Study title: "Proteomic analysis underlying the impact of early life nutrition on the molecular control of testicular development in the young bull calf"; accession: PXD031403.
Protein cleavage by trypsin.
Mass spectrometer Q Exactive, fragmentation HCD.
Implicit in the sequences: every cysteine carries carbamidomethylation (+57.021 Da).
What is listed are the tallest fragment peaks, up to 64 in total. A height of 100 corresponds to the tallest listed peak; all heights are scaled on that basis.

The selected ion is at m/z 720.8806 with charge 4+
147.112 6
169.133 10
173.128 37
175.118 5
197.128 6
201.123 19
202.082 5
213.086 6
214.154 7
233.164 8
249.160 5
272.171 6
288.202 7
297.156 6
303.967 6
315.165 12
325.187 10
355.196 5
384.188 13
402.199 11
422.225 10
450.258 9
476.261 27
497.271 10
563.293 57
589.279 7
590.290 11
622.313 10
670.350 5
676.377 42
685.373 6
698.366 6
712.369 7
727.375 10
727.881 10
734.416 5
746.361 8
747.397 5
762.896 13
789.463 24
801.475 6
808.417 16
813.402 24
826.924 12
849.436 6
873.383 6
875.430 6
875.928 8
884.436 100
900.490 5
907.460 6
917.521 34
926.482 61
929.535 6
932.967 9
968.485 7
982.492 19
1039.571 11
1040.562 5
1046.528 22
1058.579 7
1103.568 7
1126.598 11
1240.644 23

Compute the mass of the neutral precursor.
Neutral mass: 2879.493 Da; formula: (m/z − 1.00728) × 4.

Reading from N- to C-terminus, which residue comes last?
R = arginine.

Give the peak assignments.
169.133: int(PV-CO), 175.118: y1, 197.128: int(PV), 213.086: int(DP), 249.160: a2, 272.171: y2, 325.187: int(PVQ), 450.258: y8-H2O^2, 476.261: y4, 563.293: y5, 622.313: b17^3, 670.350: b11^2, 676.377: y6, 727.375: b13^2, 727.881: b13^2 isotope, 762.896: b14^2, 789.463: y7, 826.924: b15^2, 875.430: b16-H2O^2, 875.928: b16-NH3^2, 884.436: b16^2, 900.490: y8-NH3, 917.521: y8, 932.967: b17^2, 982.492: b18^2, 1046.528: b19^2

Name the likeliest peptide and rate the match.
LYVELHRGEELGGAQDPVQLLSGFPR (prob. 0.99)
Likely also present: SINSILDYISTSK, charge 2, m/z 720.88; its peaks: 147.112: y1, 201.123: b2, 315.165: b3, 402.199: b4, 422.225: y4, 813.402: y7, 926.482: y8, 1039.571: y9, 1126.598: y10, 1240.644: y11